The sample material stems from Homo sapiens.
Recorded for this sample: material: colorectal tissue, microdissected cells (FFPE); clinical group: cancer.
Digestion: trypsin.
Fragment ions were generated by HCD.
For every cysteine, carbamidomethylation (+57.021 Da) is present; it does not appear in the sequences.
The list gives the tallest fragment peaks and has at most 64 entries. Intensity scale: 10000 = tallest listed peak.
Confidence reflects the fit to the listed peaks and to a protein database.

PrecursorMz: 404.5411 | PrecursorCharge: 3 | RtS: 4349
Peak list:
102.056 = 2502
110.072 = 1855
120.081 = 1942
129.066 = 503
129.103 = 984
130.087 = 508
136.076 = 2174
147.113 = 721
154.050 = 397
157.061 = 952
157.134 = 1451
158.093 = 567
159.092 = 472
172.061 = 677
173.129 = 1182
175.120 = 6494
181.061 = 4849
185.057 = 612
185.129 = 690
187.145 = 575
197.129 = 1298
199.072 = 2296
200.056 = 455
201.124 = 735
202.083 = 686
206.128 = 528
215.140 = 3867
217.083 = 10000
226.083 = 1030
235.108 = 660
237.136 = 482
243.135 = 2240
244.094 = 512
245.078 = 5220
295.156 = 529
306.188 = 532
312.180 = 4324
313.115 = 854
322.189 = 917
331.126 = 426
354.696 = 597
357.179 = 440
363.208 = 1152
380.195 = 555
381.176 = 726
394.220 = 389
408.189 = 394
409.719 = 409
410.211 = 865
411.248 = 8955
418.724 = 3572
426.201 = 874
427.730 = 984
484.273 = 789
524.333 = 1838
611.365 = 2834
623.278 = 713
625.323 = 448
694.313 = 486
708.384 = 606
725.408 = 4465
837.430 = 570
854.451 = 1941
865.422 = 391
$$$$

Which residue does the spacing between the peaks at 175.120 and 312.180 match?
The interval measures 137.060 and matches histidine (H), residue mass 137.059.

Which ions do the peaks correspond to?
y1 = 175.120 | y2 = 312.180 | y3 = 411.248 | y3(2+) = 206.128 | y4 = 524.333 | y5 = 611.365 | y5(2+) = 306.188 | y6 = 725.408 | y6(2+) = 363.208 | y7 = 854.451 | y7(2+) = 427.730 | y8(2+) = 484.273 | b2 = 245.078 | y1-NH3 = 158.093 | y2-NH3 = 295.156 | y3-NH3 = 394.220 | y6-NH3 = 708.384 | y6-NH3(2+) = 354.696 | y7-NH3 = 837.430 | y7-H2O(2+) = 418.724 | a2 = 217.083 | internal SI-CO = 173.129 | internal SI = 201.124 | internal NS = 202.083 | internal EI-CO = 215.140 | internal EN-H2O = 226.083 | internal VH = 237.136 | internal EI = 243.135 | internal EN = 244.094 | internal ENS-H2O = 313.115 | internal ENS = 331.126 | internal IEN = 357.179 | imm(E) = 102.056 | imm(H) = 110.072

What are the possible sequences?
DEIENSIVHR (0.99)

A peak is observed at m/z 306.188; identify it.
m/z 306.188 corresponds to y5(2+), i.e. the last 5 residues (SIVHR), charge 2+.

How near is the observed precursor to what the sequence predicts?
The calculated m/z comes out at 404.5387, for an error of +6.0 ppm.